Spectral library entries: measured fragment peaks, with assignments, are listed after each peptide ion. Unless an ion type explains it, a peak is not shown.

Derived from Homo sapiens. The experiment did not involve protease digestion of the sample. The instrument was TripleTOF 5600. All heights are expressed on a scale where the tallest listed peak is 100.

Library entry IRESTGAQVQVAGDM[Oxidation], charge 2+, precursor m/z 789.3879
166.0530 69 y1
244.0920 21 internal AGD
281.0780 55 y2
338.1010 56 y3
409.1370 68 y4
508.2120 28 y5
715.3750 34 b7
815.4340 24 a8
843.4320 82 b8
914.5000 27 a9
942.4880 41 b9
1042.5660 33 a10
1070.5670 100 b10
1169.6370 86 b11
1212.6630 31 a12
1240.6580 63 b12
1297.6910 26 b13
1412.7260 31 b14
Chance of being right: 99%

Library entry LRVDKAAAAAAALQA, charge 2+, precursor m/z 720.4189
612.3800 48 b5
754.4540 54 b7
825.4920 56 b8
896.5350 61 b9
967.5680 100 b10
1109.6390 83 b12
1222.7220 98 b13
Chance of being right: 99%

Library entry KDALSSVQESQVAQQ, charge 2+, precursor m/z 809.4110
147.0740 52 y1
216.0980 25 internal SQ
244.1270 21 b2
258.1100 81 y2-NH3
275.1340 36 y2
329.1450 21 y3-NH3
346.1720 35 y3
701.3880 57 b7
829.4460 55 b8
958.4890 44 b9
1045.5179 23 b10
1155.5649 38 b11-H2O
1173.5490 39 y11-NH3
1173.5730 68 b11
1272.6300 43 b12
1343.6880 100 b13
1471.7150 25 b14
1617.8101 52 precursor
Chance of being right: 99%

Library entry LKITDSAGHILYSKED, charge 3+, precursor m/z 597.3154
110.0720 6 H immonium
242.1870 12 b2
245.0750 10 y2-H2O
355.2690 6 b3
391.1780 6 y3
478.2150 7 y4
641.2840 6 y5
754.3570 8 y6
867.4410 5 y7
923.5060 4 b9
1219.5770 4 y11
1435.6801 14 y13
1548.7500 19 y14
1789.9330 100 precursor
Chance of being right: 99%